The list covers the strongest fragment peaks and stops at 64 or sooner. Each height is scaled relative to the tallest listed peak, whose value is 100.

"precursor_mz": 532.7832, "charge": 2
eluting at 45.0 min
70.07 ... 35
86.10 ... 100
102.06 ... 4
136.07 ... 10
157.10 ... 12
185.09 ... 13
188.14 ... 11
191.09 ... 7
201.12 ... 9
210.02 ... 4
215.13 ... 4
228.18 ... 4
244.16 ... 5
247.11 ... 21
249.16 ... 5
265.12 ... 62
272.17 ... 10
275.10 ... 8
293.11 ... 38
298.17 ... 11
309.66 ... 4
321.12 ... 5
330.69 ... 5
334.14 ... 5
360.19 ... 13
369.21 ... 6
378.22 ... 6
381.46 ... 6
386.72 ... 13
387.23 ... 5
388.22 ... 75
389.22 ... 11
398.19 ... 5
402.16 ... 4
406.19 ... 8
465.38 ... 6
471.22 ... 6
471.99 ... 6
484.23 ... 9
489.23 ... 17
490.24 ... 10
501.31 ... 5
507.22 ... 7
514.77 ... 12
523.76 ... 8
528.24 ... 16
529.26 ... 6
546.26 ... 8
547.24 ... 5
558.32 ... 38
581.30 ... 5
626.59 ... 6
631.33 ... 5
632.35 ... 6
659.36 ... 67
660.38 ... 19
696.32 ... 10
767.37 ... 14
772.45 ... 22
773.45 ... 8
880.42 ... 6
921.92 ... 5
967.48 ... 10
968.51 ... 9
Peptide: EYITGIPGSK
Assignment confidence: almost certain
Formula: C48H77N11O16; Calculated mass: 1063.5550 Da; Cleavages seen: 5 of 9; Protein's organism: Haloferax mediterranei; Measured neutral mass: 1063.552 Da
Explained peaks: 70.07 = imm P | 86.10 = imm L/I | 102.06 = a1 | 136.07 = imm Y | 265.12 = a2 | 275.10 = b2-H2O | 293.11 = b2 | 378.22 = y8-NH3^2 | 386.72 = y8^2 | 388.22 = y4 | 406.19 = b3 | 489.23 = b4-H2O | 501.31 = y5 | 546.26 = b5-H2O | 558.32 = y6 | 659.36 = y7 | 772.45 = y8

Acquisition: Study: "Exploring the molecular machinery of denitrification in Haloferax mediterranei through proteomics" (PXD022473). Organism(s): Haloferax mediterranei ATCC 33500. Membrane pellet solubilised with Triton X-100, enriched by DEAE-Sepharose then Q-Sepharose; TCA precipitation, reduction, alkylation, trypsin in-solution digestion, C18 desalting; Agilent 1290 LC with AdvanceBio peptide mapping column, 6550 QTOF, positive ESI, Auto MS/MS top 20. Conditions of this sample: strain: R-4 (ATCC 33500); material: membrane fraction (detergent micelles); genotype: wild type; treatment: anaerobic with 50 mM nitrate (denitrifying); time: 6 days anaerobic incubation; medium: 20% salt water with 0.5% yeast extract; extract: Triton X-100 solubilised membrane proteins; method: reversed-phase peptide LC, positive ESI QTOF, Auto MS/MS. Proteins were cut into peptides with trypsin. Spectra were acquired by CID fragmentation.